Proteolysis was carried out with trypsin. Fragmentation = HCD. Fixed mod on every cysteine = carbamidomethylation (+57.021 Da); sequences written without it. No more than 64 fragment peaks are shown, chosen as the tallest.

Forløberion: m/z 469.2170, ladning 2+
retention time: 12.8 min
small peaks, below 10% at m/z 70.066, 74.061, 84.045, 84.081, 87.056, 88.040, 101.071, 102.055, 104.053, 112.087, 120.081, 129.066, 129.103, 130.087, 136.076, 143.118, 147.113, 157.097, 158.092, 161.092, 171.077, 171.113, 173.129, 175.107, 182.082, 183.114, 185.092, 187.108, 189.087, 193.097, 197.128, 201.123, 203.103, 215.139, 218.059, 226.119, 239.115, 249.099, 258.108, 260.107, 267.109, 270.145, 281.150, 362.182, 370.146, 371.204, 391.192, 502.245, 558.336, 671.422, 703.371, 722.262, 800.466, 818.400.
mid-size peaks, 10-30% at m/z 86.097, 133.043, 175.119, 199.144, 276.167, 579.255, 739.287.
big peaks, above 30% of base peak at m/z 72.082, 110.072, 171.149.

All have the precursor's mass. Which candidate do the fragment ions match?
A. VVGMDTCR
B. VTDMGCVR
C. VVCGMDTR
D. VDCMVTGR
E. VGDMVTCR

Option C, VVCGMDTR. Count the b and y ions that match: 4 for A, 2 for B, 7 for C, 1 for D and 2 for E.

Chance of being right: 0.99
Annotation: 72.082 immonium V | 74.061 immonium T | 88.040 immonium D | 104.053 immonium M | 112.087 immonium R-NH3 | 133.043 immonium C(cam) | 158.092 y1-NH3 | 171.149 a2 | 175.119 y1 | 199.144 b2 | 218.059 int(CG) | 260.107 int(VC) | 276.167 y2 | 370.146 y6++ | 391.192 y3 | 579.255 y5 | 722.262 y6-NH3 | 739.287 y6